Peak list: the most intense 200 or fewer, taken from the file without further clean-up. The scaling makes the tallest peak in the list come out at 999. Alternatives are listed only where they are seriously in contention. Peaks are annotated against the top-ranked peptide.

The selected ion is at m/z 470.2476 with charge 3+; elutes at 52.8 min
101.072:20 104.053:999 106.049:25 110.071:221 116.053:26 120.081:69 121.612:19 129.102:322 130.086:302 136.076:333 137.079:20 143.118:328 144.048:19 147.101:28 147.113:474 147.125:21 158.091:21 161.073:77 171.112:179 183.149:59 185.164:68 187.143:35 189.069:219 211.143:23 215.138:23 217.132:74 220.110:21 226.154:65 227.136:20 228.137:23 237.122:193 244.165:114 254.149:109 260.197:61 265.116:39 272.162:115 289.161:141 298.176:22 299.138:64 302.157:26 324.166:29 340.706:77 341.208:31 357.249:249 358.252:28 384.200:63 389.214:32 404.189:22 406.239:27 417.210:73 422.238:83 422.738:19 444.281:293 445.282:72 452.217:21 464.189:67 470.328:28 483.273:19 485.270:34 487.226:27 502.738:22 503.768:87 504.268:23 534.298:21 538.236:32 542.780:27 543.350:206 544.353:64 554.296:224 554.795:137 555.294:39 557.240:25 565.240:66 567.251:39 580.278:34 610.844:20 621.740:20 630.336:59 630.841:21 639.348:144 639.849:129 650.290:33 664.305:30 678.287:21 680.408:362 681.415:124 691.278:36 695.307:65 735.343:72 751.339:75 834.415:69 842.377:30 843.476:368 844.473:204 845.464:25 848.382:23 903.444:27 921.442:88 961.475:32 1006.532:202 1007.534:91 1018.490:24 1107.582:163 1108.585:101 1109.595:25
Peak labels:
y1: 147.113
y2: 260.197
y3: 357.249
y4: 444.281
y5: 543.350
y6: 680.408
y6 2+: 340.706
y7: 843.476
y7 2+: 422.238
y8: 1006.532
y8 2+: 503.768
y9: 1107.582
y9 2+: 554.296
y11 2+: 639.348
b2: 189.069
b3: 302.157
y1-H2O: 129.102
y1-NH3: 130.086
y11-H2O 2+: 630.336
b7-H2O: 848.382
a2: 161.073
int GL-CO: 143.118
int GL: 171.112
int PL-CO: 183.149
int LT-CO: 187.143
int PL: 211.143
int LT: 215.138
int TY-CO: 237.122
int GLT-H2O: 254.149
int TY: 265.116
int GLT: 272.162
int SPL: 298.176
int HVS: 324.166
int YYH: 464.189
int YHVS: 487.226
int TYYH: 565.240
imm(M): 104.053
imm(H): 110.071
imm(Y): 136.076
imm(Y) 13C: 137.079
y6 2+ 13C: 341.208
y3 13C: 358.252
y7 2+ 13C: 422.738
y4 13C: 445.282
y8 2+ 13C: 504.268
y5 13C: 544.353
y9 2+ 13C: 554.795
y9 2+ 13C2: 555.294
y11-H2O 2+ 13C: 630.841
y11 2+ 13C: 639.849
y6 13C: 681.415
y7 13C: 844.473
y8 13C: 1007.534
y9 13C: 1108.585
y9 13C2: 1109.595
ID: MGLTYYHVSPLK (0.99)
Molecular formula: C66H101N15O17S
Monoisotopic mass: 1407.7221 Da
Backbone bonds with an ion: 11 of 11
Order not shown by the fragments: none

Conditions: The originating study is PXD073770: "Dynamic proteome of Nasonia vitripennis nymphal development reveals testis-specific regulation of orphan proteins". The sample originates from Nasonia vitripennis. Enzyme: trypsin. Mass spectrometer: Q Exactive HF.